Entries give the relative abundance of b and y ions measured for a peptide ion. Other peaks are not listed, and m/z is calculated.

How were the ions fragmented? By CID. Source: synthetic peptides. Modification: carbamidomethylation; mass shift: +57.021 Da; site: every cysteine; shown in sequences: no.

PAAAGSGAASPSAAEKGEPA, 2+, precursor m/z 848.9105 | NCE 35
368.193/300 <b_5>
455.225/300 <b_6>
478.738/400 <y_10^2+>
501.267/500 <y_5>
522.254/200 <y_11^2+>
593.291/100 <y_13^2+>
621.802/800 <y_14^2+>
630.309/900 <y_6>
654.321/800 <b_9>
662.828/800 <b_16^2+>
665.318/400 <y_15^2+>
691.339/1000 <b_17^2+>
693.828/500 <y_16^2+>
701.346/1000 <y_7>
729.347/500 <y_17^2+>
741.353/2300 <b_10>
755.860/10000 <b_18^2+>
764.866/600 <y_18^2+>
772.384/1100 <y_8>
800.384/3999 <y_19^2+>
804.387/6499 <b_19^2+>
838.405/300 <b_11>
925.437/200 <b_12>
956.468/1899 <y_10>
996.474/600 <b_13>
1043.500/1500 <y_11>
1067.512/900 <b_14>
1114.537/700 <y_12>
1196.554/500 <b_15>
1242.596/200 <y_14>
1329.628/100 <y_15>
1381.671/300 <b_17>
1386.650/300 <y_16>
1510.713/2200 <b_18>
1528.724/200 <y_18>

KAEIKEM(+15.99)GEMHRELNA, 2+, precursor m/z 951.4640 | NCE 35
329.182/617 <b_3>
442.266/1482 <b_4>
446.225/247 <y_4>
500.237/123 <y_8^2+>
570.361/1357 <b_5>
582.275/370 <b_10^2+>
602.326/2346 <y_5>
650.805/247 <b_11^2+>
666.787/617 <y_11^2+>
699.404/1482 <b_6>
728.855/1729 <b_12^2+>
730.835/617 <y_12^2+>
739.385/2469 <y_6>
787.377/1605 <y_13^2+>
793.377/2346 <b_13^2+>
846.439/988 <b_7>
849.919/5679 <b_14^2+>
851.898/1729 <y_14^2+>
870.425/3579 <y_7>
887.417/4321 <y_15^2+>
903.460/864 <b_8>
906.940/10000 <b_15^2+>
999.468/864 <y_8>
1032.503/1111 <b_9>
1056.489/3457 <y_9>
1163.543/1111 <b_10>
1203.525/1852 <y_10>
1300.602/1111 <b_11>
1332.567/2346 <y_11>
1456.703/370 <b_12>
1460.662/1729 <y_12>
1573.746/864 <y_13>

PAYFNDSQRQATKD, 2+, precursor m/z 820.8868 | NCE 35
262.140/400 <y_2>
332.160/1100 <b_3>
363.187/500 <y_3>
423.725/100 <y_7^2+>
434.225/400 <y_4>
467.241/200 <y_8^2+>
479.229/500 <b_4>
524.755/400 <y_9^2+>
540.249/800 <b_9^2+>
562.283/300 <y_5>
581.776/400 <y_10^2+>
593.272/500 <b_5>
604.278/700 <b_10^2+>
639.797/1700 <b_11^2+>
655.310/1400 <y_11^2+>
690.321/2500 <b_12^2+>
708.299/3101 <b_6>
718.384/1400 <y_6>
736.842/5400 <y_12^2+>
754.368/10000 <b_13^2+>
772.360/1400 <y_13^2+>
795.331/700 <b_7>
846.443/700 <y_7>
923.389/500 <b_8>
933.475/4099 <y_8>
1048.502/1300 <y_9>
1079.490/1300 <b_9>
1162.545/1899 <y_10>
1207.549/1300 <b_10>
1278.586/2600 <b_11>
1309.613/1100 <y_11>
1379.634/1801 <b_12>
1472.676/800 <y_12>

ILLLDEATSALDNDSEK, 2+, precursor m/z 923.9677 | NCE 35
276.155/100 <y_2>
340.259/500 <b_3>
363.187/200 <y_3>
446.206/100 <y_8^2+>
453.344/300 <b_4>
478.214/500 <y_4>
489.722/200 <y_9^2+>
540.246/400 <y_10^2+>
568.370/500 <b_5>
575.765/400 <y_11^2+>
592.257/1100 <y_5>
640.286/200 <y_12^2+>
697.413/800 <b_6>
707.284/4299 <y_6>
754.342/700 <y_14^2+>
768.450/1500 <b_7>
810.884/1100 <y_15^2+>
820.368/4299 <y_7>
867.426/1200 <y_16^2+>
869.498/2200 <b_8>
891.405/10000 <y_8>
956.530/1100 <b_9>
978.437/4700 <y_9>
1027.567/1801 <b_10>
1079.485/4099 <y_10>
1140.651/1801 <b_11>
1150.522/2700 <y_11>
1255.678/800 <b_12>
1279.565/1500 <y_12>
1369.721/400 <b_13>
1394.592/2100 <y_13>
1484.748/500 <b_14>
1507.676/1000 <y_14>
1571.780/200 <b_15>
1620.760/500 <y_15>
1700.823/500 <b_16>

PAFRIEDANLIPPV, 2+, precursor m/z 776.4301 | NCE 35
312.192/4900 <y_3>
425.276/100 <y_4>
564.296/300 <b_10^2+>
620.838/200 <b_11^2+>
669.364/500 <b_12^2+>
714.393/100 <b_6>
717.891/300 <b_13^2+>
900.457/100 <b_8>
1127.584/300 <b_10>
1240.668/10000 <b_11>

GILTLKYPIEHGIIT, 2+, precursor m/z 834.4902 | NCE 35
284.197/300 <b_3>
385.245/900 <b_4>
498.329/700 <b_5>
540.314/600 <y_5>
585.830/100 <y_10^2+>
626.424/300 <b_6>
633.366/2700 <b_11^2+>
642.372/200 <y_11^2+>
661.877/7402 <b_12^2+>
669.357/300 <y_6>
692.895/600 <y_12^2+>
718.419/10000 <b_13^2+>
749.437/900 <y_13^2+>
774.961/6899 <b_14^2+>
782.441/400 <y_7>
789.487/2500 <b_7>
805.979/500 <y_14^2+>
879.493/2200 <y_8>
886.540/300 <b_8>
999.624/600 <b_9>
1042.557/3899 <y_9>
1128.666/1400 <b_10>
1170.652/2200 <y_10>
1265.725/1100 <b_11>
1283.736/900 <y_11>
1384.783/400 <y_12>
1435.831/100 <b_13>

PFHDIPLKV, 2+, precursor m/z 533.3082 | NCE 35
228.663/200 <y_4^2+>
245.128/1300 <b_2>
246.181/2200 <y_2>
285.205/100 <y_5^2+>
354.179/400 <b_6^2+>
359.265/300 <y_3>
382.187/1801 <b_3>
410.721/400 <b_7^2+>
411.248/7598 <y_7^2+>
456.318/6899 <y_4>
474.769/9199 <b_8^2+>
484.782/2500 <y_8^2+>
497.214/4299 <b_4>
569.402/3899 <y_5>
610.298/8901 <b_5>
684.429/2600 <y_6>
707.351/900 <b_6>
820.435/10000 <b_7>
821.488/8799 <y_7>
948.530/500 <b_8>
968.556/400 <y_8>

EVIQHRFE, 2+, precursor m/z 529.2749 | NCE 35
229.118/1904 <b_2>
295.129/1904 <y_2>
342.202/952 <b_3>
358.677/1428 <y_5^2+>
382.214/952 <b_6^2+>
415.219/7617 <y_6^2+>
451.230/4761 <y_3>
455.748/2856 <b_7^2+>
464.754/3333 <y_7^2+>
470.261/952 <b_4>
588.289/10000 <y_4>
607.320/952 <b_5>
716.347/6665 <y_5>
763.421/1428 <b_6>
829.432/3333 <y_6>
928.500/476 <y_7>